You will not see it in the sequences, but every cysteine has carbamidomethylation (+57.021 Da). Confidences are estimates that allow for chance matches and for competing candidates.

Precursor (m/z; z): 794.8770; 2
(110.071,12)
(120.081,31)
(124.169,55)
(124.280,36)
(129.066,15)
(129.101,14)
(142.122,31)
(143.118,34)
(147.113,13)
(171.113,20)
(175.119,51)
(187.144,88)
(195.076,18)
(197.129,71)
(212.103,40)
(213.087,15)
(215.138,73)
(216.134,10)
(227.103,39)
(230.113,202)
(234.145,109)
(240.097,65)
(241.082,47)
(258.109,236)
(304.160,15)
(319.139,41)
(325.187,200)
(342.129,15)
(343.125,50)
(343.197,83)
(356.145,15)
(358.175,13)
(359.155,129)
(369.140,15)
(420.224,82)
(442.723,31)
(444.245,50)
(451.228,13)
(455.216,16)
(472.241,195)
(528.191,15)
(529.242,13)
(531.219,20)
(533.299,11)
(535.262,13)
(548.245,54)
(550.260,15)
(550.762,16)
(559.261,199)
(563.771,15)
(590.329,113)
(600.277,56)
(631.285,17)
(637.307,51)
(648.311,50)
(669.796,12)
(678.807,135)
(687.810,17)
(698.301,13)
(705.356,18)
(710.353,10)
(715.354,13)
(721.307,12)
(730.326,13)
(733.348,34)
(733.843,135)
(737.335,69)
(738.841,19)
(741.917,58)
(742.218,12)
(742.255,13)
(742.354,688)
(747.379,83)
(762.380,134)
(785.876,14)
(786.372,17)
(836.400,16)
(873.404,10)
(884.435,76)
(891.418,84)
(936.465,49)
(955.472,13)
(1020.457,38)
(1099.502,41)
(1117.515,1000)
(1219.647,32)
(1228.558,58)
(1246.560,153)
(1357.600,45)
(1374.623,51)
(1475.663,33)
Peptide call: ITQEPEEGDGLWSK (prob. 0.99)
PTMs: none
Chemical formula: C69H105N17O26
Calculated mass: 1587.7417 Da
Precursor mass error: -1.4 ppm
Share of listed intensity explained: 65%
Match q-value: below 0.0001
Observed mass: 1587.739 Da
Order not fixed by the main ion series: G10-L11
Interpreted peaks: y(10) = 1117.515; int. QE = 258.109; int. TQ = 230.113; b(3)-H2O = 325.187; y(10)(2+) = 559.261; b(4) = 472.241; y(11) = 1246.560; y(12)-H2O(2+) = 678.807; y(7) = 762.380; int. TQE = 359.155; y(5) = 590.329; y(2) = 234.145; a(2) = 187.144; y(8) = 891.418; b(3) = 343.197; y(3) = 420.224; b(2) = 215.138; b(2)-H2O = 197.129; int. QE-H2O = 240.097; y(11)-H2O = 1228.558; y(12) = 1374.623; a(4) = 444.245; y(12)-NH3 = 1357.600; y(10)-H2O = 1099.502; int. TQ-H2O = 212.103; int. EP = 227.103; y(9) = 1020.457; int. GL-CO = 143.118; y(13) = 1475.663; int. GL = 171.113; y(6) = 705.356; y(12)(2+) = 687.810; precursor-H2O(2+)+i = 786.372; y(10)-H2O(2+)+i = 550.762; b(4)-NH3 = 455.216; int. EPE = 356.145; int. PEEGD = 528.191; y(10)-H2O(2+) = 550.260; y(1)-H2O = 129.101; precursor-H2O(2+) = 785.876; y(1) = 147.113; y(8)-H2O = 873.404; y(2)-H2O = 216.134

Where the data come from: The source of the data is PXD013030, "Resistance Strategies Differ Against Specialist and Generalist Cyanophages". Sample details: organism: Synechococcus; treatment: uninfected. The peptides come from proteins digested with trypsin. The spectra come from Q Exactive, and fragmentation was by HCD.